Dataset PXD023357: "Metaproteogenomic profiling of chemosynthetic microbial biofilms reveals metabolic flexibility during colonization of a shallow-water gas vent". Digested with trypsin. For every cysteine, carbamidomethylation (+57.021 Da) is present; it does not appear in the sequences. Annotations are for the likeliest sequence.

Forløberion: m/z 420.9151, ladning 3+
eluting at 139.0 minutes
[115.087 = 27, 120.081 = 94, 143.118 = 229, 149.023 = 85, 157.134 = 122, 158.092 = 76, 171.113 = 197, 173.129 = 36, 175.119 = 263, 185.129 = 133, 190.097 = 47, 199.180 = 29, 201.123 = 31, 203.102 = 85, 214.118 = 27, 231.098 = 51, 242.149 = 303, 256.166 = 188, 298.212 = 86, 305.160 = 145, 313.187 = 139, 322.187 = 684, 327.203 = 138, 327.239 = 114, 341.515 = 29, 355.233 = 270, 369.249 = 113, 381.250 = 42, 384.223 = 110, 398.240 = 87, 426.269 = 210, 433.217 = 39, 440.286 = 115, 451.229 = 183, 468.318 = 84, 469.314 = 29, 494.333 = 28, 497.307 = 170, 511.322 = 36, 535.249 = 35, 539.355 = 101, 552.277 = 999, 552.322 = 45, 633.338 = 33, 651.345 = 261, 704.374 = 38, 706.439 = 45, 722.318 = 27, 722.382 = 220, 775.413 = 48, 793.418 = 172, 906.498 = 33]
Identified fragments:
175.119 y1
322.187 y2
451.229 y3
552.277 y4
651.345 y5
722.382 y6
793.418 y7
906.498 y8
171.113 b2
242.149 b3
355.233 b4
468.318 b5
539.355 b6
158.092 y1-NH3
305.160 y2-NH3
433.217 y3-H2O
535.249 y4-NH3
633.338 y5-H2O
704.374 y6-H2O
775.413 y7-H2O
143.118 a2
327.239 a4
157.134 internal AI-CO
173.129 internal VT-CO
185.129 internal AI
201.123 internal VT
203.102 internal TE-CO
231.098 internal TE
256.166 internal AAI
298.212 internal AII
369.249 internal AAII
120.081 F immonium
Likeliest peptide: VAAIIAAVTEFR
Certainty: near certain, 99%
Mods: none | Molecular formula: C58H97N15O16 | Precursor error: -0.2 ppm | Intensity explained: 79% | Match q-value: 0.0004 | Order not shown by the fragments: V1-A2